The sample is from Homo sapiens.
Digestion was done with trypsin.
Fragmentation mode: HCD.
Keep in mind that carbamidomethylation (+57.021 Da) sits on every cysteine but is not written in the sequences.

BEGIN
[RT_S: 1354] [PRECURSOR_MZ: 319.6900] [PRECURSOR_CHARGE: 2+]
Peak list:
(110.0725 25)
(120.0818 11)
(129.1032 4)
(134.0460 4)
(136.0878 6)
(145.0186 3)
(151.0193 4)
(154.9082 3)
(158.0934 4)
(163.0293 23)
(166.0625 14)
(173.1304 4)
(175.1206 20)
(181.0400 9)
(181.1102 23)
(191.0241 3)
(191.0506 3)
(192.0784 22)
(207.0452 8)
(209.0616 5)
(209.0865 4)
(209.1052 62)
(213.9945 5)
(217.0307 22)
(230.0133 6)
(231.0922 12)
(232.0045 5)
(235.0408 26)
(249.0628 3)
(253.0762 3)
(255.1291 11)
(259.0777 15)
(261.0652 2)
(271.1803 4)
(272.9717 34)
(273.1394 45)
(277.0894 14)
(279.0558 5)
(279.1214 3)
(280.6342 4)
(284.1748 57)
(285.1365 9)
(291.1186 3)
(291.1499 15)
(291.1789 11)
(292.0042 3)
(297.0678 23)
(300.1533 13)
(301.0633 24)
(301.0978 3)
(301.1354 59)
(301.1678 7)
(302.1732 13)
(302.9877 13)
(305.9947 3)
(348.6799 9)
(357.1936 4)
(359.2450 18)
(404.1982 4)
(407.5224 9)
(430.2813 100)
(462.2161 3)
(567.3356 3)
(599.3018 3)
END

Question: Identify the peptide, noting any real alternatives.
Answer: AHAAIR
Reliability: good, 90%

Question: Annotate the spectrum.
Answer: 110.0725 (imm(H)), 158.0934 (y1-NH3), 175.1206 (y1), 181.1102 (a2), 209.1052 (b2), 271.1803 (y2-NH3), 284.1748 (y5²⁺), 359.2450 (y3), 430.2813 (y4), 567.3356 (y5)

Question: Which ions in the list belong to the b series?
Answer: b2.

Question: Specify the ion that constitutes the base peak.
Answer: The ion at m/z 430.2813 is y4, corresponding to the last 4 residues (AAIR), charge 1+.

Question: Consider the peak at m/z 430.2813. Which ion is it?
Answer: m/z 430.2813 is y4: the last 4 residues (AAIR), charge 1+.

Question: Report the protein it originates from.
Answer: Large ribosomal subunit protein uL18 (RPL5, P46777), residues 243 to 248.